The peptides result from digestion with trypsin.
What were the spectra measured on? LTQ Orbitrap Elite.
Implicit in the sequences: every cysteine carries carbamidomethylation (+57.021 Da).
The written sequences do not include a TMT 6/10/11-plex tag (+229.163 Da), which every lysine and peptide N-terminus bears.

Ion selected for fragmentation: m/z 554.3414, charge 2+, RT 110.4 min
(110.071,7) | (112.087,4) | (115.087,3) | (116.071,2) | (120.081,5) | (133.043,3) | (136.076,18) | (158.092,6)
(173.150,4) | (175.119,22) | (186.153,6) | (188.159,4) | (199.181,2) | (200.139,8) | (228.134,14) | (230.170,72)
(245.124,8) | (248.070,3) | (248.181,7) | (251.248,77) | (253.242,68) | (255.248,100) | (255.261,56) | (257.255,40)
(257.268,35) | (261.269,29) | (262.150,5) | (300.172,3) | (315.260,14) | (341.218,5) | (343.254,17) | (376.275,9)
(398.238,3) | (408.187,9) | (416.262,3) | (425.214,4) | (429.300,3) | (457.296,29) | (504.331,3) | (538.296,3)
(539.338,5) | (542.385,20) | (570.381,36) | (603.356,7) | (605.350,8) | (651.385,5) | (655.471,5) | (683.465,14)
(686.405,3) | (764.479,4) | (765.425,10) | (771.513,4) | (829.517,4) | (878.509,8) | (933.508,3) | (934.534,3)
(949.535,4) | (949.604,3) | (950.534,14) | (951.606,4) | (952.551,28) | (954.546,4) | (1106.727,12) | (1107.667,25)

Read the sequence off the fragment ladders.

The precursor's neutral mass is 1106.668 Da, given m/z 554.3414 and charge 2+.

y-ion ladder, read starting at the C-terminus, from H2O plus a proton (19.018):
y1 175.119: +156.101 = R
y2 262.150: +87.031 = S
y3 425.214: +163.064 = Y
y4 538.296: +113.082 = L/I
y5 651.385: +113.089 = L/I
y6 765.425: +114.040 = N
Subtracting the last y ion from MH+: 342.25 = L/I with the terminal +229.16

b ions in order from the N-terminus, measured from a proton (1.007):
b1 343.254: +342.247 = L/I with the terminal +229.16
b2 457.296: +114.042 = N
b3 570.381: +113.085 = L/I
b4 683.465: +113.084 = L/I
What is left from the last b ion to MH+ less water: 406.20 = a stretch that the mass alone does not identify

The spectrum is assigned to LNLIYSR, calculated mass 1106.665 Da. Telling L from I takes more than these masses.

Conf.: very high
What each peak is: Imm-R-NH3 = 112.087; Imm-Y = 136.076; y1-NH3 = 158.092; y1 = 175.119; cleaved tag = 230.170; y2-NH3 = 245.124; y2 = 262.150; a1 = 315.260; NLI internal = 341.218; b1 = 343.254; y3-NH3 = 408.187; y3 = 425.214; a2 = 429.300; b2 = 457.296; y4 = 538.296; a3 = 542.385; b3 = 570.381; y5 = 651.385; a4 = 655.471; b4 = 683.465; y6 = 765.425; p = 1107.667